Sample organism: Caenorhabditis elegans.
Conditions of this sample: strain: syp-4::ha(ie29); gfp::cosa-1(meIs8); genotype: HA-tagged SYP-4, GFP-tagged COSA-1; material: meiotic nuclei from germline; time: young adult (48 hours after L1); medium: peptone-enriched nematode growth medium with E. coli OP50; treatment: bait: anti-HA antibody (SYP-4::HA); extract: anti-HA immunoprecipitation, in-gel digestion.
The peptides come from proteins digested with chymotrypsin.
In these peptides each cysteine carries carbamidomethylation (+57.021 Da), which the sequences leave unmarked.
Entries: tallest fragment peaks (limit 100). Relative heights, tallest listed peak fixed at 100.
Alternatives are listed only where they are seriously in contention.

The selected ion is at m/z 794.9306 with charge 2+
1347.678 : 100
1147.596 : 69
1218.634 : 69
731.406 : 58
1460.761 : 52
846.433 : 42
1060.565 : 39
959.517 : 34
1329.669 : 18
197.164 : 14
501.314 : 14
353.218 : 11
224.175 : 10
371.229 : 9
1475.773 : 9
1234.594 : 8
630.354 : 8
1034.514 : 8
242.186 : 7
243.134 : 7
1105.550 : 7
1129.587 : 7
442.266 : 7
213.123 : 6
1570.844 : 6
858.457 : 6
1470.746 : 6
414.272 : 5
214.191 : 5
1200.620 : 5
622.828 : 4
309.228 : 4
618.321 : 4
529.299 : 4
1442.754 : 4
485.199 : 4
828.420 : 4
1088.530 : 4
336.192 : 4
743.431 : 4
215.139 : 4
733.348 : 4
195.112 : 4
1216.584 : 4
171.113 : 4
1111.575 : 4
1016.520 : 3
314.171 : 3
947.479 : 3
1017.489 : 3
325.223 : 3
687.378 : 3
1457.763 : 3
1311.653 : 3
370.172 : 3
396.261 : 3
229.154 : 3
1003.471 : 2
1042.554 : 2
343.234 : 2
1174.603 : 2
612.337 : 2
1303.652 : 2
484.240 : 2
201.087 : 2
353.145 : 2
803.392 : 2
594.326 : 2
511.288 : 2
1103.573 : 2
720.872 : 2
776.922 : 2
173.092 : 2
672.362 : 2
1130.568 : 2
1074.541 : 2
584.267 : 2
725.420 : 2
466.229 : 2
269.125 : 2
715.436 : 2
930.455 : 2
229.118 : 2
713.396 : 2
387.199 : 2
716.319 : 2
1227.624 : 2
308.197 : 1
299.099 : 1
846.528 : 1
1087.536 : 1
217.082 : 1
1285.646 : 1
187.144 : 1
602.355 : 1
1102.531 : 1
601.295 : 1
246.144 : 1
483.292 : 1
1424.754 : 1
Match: KLEASTIDTERVNL
Probability: 0.99
Modified residues: none | Error: -0.1 ppm | Share of listed intensity explained: 74% | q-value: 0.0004 | Protein match: Cytochrome b-c1 complex subunit 1, mitochondrial (ucr-1, P98080) | Order not shown by the fragments: T6-I7, T9-E10
Annotated peaks: 173.092: EA-CO internal, 187.144: TI-CO internal, 201.087: EA internal, 214.191: a2, 215.139: TI internal, 217.082: DT internal, 224.175: b2-H2O, 229.118: y2-NH3, 242.186: b2, 243.134: LE internal, 246.144: y2, 314.171: LEA internal, 343.234: a3, 353.218: b3-H2O, 371.229: b3, 387.199: TER internal, 414.272: a4, 442.266: b4, 501.314: y4, 511.288: b5-H2O, 529.299: b5, 612.337: b6-H2O, 622.828: b11^2, 672.362: b12^2, 713.396: y6-H2O, 715.436: a7, 720.872: b13-NH3^2, 725.420: b7-H2O, 731.406: y6, 743.431: b7, 828.420: y7-H2O, 846.433: y7, 858.457: b8, 1042.554: y9-H2O, 1060.565: y9, 1129.587: y10-H2O, 1130.568: y10-NH3, 1147.596: y10, 1200.620: y11-H2O, 1218.634: y11, 1227.624: b11-NH3, 1329.669: y12-H2O, 1347.678: y12, 1442.754: y13-H2O, 1457.763: b13, 1460.761: y13